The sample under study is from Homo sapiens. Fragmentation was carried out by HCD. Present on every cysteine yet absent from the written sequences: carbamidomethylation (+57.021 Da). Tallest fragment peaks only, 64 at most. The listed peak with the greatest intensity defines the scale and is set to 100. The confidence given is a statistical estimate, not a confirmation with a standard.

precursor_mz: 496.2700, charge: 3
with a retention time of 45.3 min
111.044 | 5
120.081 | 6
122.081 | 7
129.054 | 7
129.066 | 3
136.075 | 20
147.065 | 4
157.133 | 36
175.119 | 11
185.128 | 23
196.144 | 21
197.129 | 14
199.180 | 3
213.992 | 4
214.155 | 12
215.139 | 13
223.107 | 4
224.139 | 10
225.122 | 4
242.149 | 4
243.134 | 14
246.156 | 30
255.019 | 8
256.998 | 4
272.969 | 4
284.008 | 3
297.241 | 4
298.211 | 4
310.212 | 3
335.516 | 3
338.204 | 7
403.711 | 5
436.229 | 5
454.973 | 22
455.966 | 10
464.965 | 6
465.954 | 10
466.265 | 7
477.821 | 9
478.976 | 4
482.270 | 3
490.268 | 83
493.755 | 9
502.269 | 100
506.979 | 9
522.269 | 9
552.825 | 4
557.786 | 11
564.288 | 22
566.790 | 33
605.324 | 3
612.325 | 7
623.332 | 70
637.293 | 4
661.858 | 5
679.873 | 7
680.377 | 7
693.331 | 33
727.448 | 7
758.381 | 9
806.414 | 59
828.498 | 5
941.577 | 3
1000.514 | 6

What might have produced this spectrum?
QLLEPIRDFEAR (high)

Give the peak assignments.
y1 (175.119), y2 (246.156), y4 (522.269), y5 (637.293), y8++ (502.269), y9++ (566.790), y10++ (623.332), y11++ (679.873), b2 (242.149), y8-NH3++ (493.755), y9-H2O++ (557.786), b2-H2O (224.139), b2-NH3 (225.122), b3-NH3 (338.204), b4-H2O (466.265), b10-H2O++ (612.325), a2 (214.155), prec-H2O+++ (490.268), int. LE-CO (215.139), int. LE (243.134), int. PIRD (482.270), int. PIRDFE (758.381), imm(F) (120.081), y11++ isotope (680.377)

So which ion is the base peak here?
m/z 502.269 represents y8++, namely the last 8 residues (PIRDFEAR), charge 2+.

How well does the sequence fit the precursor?
The calculated m/z is 496.2719, so the error is -3.9 ppm.

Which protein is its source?
Tripartite motif-containing protein 29 (TRIM29, Q14134), residues 212 to 223.

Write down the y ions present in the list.
y1, y2, y4, y5, y8, y9, y10 and y11.